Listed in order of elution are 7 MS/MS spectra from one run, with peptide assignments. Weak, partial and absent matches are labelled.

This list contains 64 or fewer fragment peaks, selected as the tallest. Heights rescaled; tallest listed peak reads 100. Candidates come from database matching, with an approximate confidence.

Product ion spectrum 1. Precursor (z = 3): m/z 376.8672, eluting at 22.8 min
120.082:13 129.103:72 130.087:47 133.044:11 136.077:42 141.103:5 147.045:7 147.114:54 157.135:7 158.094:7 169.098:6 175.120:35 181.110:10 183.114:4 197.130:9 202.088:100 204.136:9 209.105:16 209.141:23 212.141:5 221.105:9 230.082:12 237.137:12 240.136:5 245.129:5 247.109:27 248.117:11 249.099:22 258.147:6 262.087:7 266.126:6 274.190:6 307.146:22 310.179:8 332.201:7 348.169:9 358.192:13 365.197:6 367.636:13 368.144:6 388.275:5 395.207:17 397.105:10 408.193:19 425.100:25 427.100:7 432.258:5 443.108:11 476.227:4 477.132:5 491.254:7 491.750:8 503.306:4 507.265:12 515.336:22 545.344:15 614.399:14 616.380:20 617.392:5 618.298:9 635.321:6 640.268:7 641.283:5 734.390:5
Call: IQH(+15.99)VQVTC(+57.02)K
Chance of being right: 65%
Not ruled out: none of these (confidence 35%)
Peaks accounted for: 129.103: y1-H2O, 130.087: y1-NH3, 133.044: immonium C(cam), 147.114: y1, 245.129: y4-H2O++, 307.146: y2, 395.207: b3, 408.193: y3, 491.750: b8++, 507.265: y4, 618.298: y5-NH3, 635.321: y5, 734.390: y6

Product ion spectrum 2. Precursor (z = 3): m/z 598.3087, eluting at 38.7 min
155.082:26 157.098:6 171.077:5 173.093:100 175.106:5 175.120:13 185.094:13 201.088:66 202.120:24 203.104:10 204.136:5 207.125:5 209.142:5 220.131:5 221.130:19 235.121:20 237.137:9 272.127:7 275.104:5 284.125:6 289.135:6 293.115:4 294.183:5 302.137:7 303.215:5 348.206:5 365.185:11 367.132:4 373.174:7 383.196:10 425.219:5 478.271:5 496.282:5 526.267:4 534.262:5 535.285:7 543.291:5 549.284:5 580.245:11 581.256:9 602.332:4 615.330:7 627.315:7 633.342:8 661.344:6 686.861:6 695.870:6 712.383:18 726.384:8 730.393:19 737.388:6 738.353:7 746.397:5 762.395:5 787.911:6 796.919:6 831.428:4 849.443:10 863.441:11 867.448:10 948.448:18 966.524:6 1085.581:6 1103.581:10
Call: unassigned

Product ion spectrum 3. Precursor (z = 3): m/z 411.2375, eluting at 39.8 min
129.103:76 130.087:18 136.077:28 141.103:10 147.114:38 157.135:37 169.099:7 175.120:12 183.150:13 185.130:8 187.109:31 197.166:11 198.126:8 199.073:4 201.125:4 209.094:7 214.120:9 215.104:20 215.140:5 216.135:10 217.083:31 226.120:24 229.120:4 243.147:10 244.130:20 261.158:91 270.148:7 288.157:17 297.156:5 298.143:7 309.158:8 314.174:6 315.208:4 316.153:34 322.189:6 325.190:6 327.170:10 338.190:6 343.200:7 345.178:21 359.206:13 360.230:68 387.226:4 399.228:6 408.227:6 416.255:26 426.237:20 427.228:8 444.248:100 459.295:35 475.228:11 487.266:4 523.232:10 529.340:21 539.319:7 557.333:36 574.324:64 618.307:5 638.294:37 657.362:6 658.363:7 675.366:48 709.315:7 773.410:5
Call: KSEVITN(+0.98)VVNK
Chance of being right: 99%
Chemical formula: C53H94N14O19; Intensity explained: 73%; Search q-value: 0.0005; Order not shown by the fragments: K1-S2
Peaks accounted for: 129.103: y1-H2O, 130.087: y1-NH3, 147.114: y1, 187.109: N(+0.98)V-CO internal, 198.126: b2-H2O, 199.073: SE-H2O internal, 201.125: EV-CO internal, 214.120: VN internal, 215.104: N(+0.98)V internal, 215.140: IT internal, 216.135: b2, 217.083: SE internal, 229.120: EV internal, 243.147: y2-H2O, 244.130: y2-NH3, 261.158: y2, 298.143: SEV-H2O internal, 314.174: N(+0.98)VV internal, 316.153: SEV internal, 327.170: b3-H2O, 338.190: y6++, 343.200: y3-NH3, 345.178: b3, 360.230: y3, 416.255: a4, 426.237: b4-H2O, 444.248: b4, 459.295: y4, 529.340: a5, 539.319: b5-H2O, 557.333: b5, 574.324: y5, 657.362: y6-H2O, 675.366: y6, 773.410: b7

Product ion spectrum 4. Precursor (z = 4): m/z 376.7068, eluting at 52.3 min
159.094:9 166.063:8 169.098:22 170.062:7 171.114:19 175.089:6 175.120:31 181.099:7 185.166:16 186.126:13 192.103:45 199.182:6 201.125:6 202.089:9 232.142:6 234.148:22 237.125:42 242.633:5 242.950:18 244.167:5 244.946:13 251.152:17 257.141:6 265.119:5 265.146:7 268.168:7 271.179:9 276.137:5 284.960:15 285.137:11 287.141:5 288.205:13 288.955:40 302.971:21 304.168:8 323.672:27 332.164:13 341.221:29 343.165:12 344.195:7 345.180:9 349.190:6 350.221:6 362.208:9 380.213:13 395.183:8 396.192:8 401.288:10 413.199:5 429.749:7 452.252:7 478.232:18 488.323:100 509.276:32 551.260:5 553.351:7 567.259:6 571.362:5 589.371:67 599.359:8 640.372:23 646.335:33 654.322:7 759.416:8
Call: YK(+57.02)EPAVIHFQSK
Chance of being right: 60%
Not ruled out: (+57.02)-YKEPAVIHFQSK (confidence 15%); none of these (confidence 25%)
Too few site-determining ions to place the modification firmly.
Peaks accounted for (best match): 234.148: y2, 268.168: PAV internal, 323.672: y5++, 332.164: b2-NH3, 344.195: y3-H2O, 345.180: y3-NH3, 349.190: b2, 350.221: VIH internal, 362.208: y3, 380.213: y6++, 413.199: HFQ internal, 429.749: y7++, 478.232: b3, 509.276: y4, 646.335: y5, 759.416: y6

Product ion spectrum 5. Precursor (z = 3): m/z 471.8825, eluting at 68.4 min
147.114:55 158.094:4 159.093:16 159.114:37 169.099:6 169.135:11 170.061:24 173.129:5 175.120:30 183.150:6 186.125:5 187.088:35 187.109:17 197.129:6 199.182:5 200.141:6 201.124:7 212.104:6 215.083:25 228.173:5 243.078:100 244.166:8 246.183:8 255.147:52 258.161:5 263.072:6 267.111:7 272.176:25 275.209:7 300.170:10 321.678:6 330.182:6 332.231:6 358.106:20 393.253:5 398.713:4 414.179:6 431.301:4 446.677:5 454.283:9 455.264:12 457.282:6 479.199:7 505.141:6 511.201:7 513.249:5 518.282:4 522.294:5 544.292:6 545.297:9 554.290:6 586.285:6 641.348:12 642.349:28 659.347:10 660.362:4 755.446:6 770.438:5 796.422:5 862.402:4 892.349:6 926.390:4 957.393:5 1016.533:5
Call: unknown

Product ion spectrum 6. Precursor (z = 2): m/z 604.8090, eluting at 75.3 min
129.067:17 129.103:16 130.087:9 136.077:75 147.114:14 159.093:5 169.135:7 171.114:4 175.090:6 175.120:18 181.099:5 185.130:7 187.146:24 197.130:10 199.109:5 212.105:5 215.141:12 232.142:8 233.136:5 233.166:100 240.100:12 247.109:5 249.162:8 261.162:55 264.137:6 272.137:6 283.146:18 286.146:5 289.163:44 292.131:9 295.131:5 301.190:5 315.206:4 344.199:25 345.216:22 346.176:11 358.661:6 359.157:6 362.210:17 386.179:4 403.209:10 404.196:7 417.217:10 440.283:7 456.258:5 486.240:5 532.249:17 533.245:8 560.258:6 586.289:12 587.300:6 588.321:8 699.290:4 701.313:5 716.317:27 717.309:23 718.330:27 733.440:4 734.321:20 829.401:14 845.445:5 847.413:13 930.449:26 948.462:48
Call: FITLW(+15.99)ENNR
Chance of being right: 70%
Not ruled out: none of these (confidence 30%)
Peaks accounted for: 159.093: immonium W, 175.120: y1, 187.146: IT-CO internal, 197.130: IT-H2O internal, 215.141: IT internal, 233.166: a2, 261.162: b2, 272.137: y2-NH3, 289.163: y2, 344.199: b3-H2O, 358.661: y5-H2O++, 359.157: y5-NH3++, 362.210: b3, 386.179: y3-NH3, 403.209: y3, 417.217: TLW(+15.99) internal, 532.249: y4, 716.317: y5-H2O, 717.309: y5-NH3, 734.321: y5, 829.401: y6-H2O, 847.413: y6, 930.449: y7-H2O, 948.462: y7

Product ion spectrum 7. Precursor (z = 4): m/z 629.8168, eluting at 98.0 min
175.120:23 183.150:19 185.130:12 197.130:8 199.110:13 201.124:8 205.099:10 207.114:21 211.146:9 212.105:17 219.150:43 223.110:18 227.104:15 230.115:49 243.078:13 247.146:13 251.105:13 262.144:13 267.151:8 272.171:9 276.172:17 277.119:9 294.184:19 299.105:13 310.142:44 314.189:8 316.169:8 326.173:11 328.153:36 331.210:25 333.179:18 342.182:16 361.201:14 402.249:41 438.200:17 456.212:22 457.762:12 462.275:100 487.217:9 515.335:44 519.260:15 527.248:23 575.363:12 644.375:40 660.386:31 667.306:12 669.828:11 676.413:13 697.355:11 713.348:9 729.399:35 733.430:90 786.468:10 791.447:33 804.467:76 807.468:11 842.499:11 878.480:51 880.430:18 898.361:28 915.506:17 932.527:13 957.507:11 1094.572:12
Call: VFFKDEGGPISPM(+15.99)HDIPLWADK as its M+1 isotope
Chance of being right: 85%
Not ruled out: none of these (confidence 15%)
Chemical formula: C117H171N27O33S; Intensity explained: 14%; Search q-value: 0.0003; Order not shown by the fragments: V1-F2, F3-G8, P9-I10, P12-M13, D15-I16, P17-L18, D21-K22
Peaks accounted for: 219.150: a2, 247.146: b2, 262.144: y2, 333.179: y3, 519.260: y4, 669.828: y11++, 713.348: y12++, 729.399: y6, 880.430: b8, 957.507: y8, 1094.572: y9

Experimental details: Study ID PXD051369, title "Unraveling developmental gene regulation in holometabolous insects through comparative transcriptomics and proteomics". Derived from Bombyx mori. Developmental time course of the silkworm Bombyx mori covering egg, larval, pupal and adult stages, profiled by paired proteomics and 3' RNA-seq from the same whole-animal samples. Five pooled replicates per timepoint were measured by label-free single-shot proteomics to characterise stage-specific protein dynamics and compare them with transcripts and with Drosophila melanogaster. Sample details: material: whole animal; time: egg, freshly laid (white); stage: egg. Cleaved with trypsin. Precursors were fragmented using HCD; instrument: Orbitrap Exploris 480.